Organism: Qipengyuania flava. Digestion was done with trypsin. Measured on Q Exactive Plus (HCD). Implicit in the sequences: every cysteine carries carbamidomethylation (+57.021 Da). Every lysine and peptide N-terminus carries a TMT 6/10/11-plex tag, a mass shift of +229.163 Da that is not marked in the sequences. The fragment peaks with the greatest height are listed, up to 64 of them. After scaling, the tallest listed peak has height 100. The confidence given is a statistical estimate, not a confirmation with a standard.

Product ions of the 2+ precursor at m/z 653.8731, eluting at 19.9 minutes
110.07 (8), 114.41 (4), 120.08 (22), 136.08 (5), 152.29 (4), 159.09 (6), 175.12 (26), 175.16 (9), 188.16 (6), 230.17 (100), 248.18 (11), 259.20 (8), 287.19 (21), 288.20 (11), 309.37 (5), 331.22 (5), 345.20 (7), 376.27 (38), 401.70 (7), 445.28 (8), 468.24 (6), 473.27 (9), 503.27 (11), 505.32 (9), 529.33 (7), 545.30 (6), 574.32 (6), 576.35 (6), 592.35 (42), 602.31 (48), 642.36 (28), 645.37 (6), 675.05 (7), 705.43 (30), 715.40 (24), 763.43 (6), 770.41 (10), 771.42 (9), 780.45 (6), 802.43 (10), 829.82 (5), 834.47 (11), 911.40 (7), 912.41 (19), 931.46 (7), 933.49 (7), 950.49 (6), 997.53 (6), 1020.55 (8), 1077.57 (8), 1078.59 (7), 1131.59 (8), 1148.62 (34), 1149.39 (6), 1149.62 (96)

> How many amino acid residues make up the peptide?
It contains 7 residues.

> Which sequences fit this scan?
GWEISEK, probability 0.99

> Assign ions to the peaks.
376.27: y1
505.32: y2
592.35: y3
705.43: y4
834.47: y5
1020.55: y6
287.19: b1
473.27: b2
602.31: b3
715.40: b4
802.43: b5
931.46: b6
259.20: a1
445.28: a2
574.32: a3
159.09: immonium W
230.17: intact tag

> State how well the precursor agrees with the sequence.
The calculated m/z is 653.8740, so the error is -1.4 ppm.

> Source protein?
DUF559 domain-containing protein (EKJ_04130, A0A3T1CF11), residues 28 to 34; the same sequence is also encoded elsewhere (other genes: 1).

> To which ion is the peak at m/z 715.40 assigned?
The signal at m/z 715.40 corresponds to b4, namely the first 4 residues (GWEI), charge 1+.